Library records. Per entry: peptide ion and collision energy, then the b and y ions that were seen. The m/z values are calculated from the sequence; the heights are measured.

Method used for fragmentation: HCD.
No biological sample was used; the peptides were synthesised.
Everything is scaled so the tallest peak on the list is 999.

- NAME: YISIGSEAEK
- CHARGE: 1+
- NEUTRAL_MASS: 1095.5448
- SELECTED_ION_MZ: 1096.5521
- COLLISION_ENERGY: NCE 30
147.113;80 y1,
276.155;130 y2,
277.155;250 b2,
347.193;380 y3,
364.187;300 b3,
476.235;230 y4,
534.292;40 b5,
563.267;340 y5,
620.289;999 y6,
733.373;420 y7,
750.367;60 b7,
820.405;999 y8,
821.404;80 b8,
933.489;80 y9,
950.447;50 b9

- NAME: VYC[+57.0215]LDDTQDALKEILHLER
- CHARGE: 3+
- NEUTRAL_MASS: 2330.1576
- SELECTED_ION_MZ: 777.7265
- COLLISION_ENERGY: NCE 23
175.119;22 y1,
263.139;271 b2,
417.246;22 y3,
423.170;271 b3,
536.254;43 b4,
554.305;33 y4,
611.369;22 y10++,
651.281;33 b5,
667.389;33 y5,
732.912;22 y12++,
776.353;22 b13++,
783.436;65 y13++,
840.949;109 y14++,
898.463;445 y15++,
955.005;586 y16++,
1035.020;999 y17++,
1116.552;54 y18++

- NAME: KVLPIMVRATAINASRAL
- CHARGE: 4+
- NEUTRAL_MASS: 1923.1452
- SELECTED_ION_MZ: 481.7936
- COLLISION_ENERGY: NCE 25
132.102;20 y1,
259.158;30 y5++,
316.180;100 y6++,
341.255;40 b3,
359.240;40 y3,
372.722;10 y7++,
438.307;40 b4,
446.272;250 y4,
493.634;10 b14+++,
517.309;260 y5,
551.392;30 b5,
555.347;50 b10++,
590.865;999 b11++,
598.357;20 b17+++,
621.867;10 y12++,
631.352;320 y6,
647.407;340 b12++,
687.388;20 y13++,
704.429;120 b13++

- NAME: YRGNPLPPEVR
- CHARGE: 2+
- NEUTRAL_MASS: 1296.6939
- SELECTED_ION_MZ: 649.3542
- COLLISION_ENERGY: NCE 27
175.119;220 y1,
274.187;999 y2,
320.172;80 b2,
351.190;30 b6++,
491.236;60 b4,
597.336;190 y5,
701.373;210 b6,
807.472;100 y7,
978.537;180 y9,
1024.521;789 b9,
1123.589;110 b10

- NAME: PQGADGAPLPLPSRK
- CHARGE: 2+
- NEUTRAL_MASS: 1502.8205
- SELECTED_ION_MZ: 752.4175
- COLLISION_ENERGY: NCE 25
147.113;20 y1,
226.119;300 b2,
283.140;80 b3,
354.177;180 b4,
469.204;709 b5,
487.299;400 y4,
526.226;30 b6,
597.263;390 b7,
639.862;180 y13++,
679.365;170 b14++,
697.436;519 y6,
703.891;240 y14++,
807.400;280 b9,
810.520;30 y7,
907.572;999 y8,
978.609;40 y9,
1017.536;300 b11,
1035.631;749 y10,
1150.658;180 y11,
1221.695;40 y12,
1278.716;410 y13

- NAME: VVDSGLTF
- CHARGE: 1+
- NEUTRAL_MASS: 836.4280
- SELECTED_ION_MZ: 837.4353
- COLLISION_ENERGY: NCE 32
166.086;300 y1,
199.144;729 b2,
267.134;999 y2,
314.171;739 b3,
401.203;170 b4,
458.225;879 b5,
571.309;370 b6,
672.356;230 b7

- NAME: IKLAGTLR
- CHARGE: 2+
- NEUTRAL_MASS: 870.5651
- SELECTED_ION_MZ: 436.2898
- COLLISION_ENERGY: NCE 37
175.119;270 y1,
242.186;110 b2,
288.203;40 y2,
355.270;50 b3,
379.748;40 y7++,
389.251;20 y3,
446.272;150 y4,
517.309;559 y5,
630.393;999 y6,
758.488;90 y7

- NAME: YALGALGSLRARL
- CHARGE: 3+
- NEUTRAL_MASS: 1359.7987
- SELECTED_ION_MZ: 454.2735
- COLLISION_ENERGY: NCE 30
235.108;210 b2,
386.743;40 y7++,
443.285;40 y8++,
478.804;70 y9++,
507.314;909 y10++,
563.856;999 y11++,
599.375;480 y12++

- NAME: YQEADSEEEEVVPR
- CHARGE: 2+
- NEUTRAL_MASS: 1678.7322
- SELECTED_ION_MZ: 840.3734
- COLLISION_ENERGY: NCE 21
175.119;40 y1,
272.172;999 y2,
292.129;639 b2,
371.240;599 y3,
421.172;270 b3,
470.309;100 y4,
492.209;190 b4,
599.351;110 y5,
607.236;180 b5,
694.268;50 b6,
694.812;60 y12++,
728.394;120 y6,
758.842;90 y13++,
823.310;90 b7,
857.436;200 y7,
952.353;70 b8,
986.479;120 y8,
1073.511;220 y9,
1081.396;50 b9,
1188.538;290 y10,
1210.438;60 b10,
1259.575;270 y11,
1309.507;230 b11,
1388.618;460 y12,
1408.575;280 b12

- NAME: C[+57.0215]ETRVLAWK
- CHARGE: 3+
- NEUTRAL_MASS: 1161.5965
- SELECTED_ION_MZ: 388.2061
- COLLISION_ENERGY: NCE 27
147.113;619 y1,
202.618;20 y3++,
259.160;20 y4++,
274.118;120 b4++,
290.081;70 b2,
323.652;70 b5++,
333.192;310 y2,
380.195;40 b6++,
386.745;80 y6++,
404.229;529 y3,
415.713;40 b7++,
437.269;999 y7++,
501.790;699 y8++,
517.313;210 y4,
547.229;80 b4,
616.382;60 y5,
646.298;120 b5,
759.382;70 b6,
830.419;210 b7

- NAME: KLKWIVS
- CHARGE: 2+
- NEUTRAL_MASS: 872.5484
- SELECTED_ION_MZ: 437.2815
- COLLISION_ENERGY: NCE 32
106.050;500 y1,
205.118;799 y2,
242.186;283 b2,
335.226;183 b5++,
370.281;350 b3,
384.760;117 b6++,
556.361;316 b4,
632.377;166 y5,
669.445;999 b5,
745.461;83 y6,
768.513;133 b6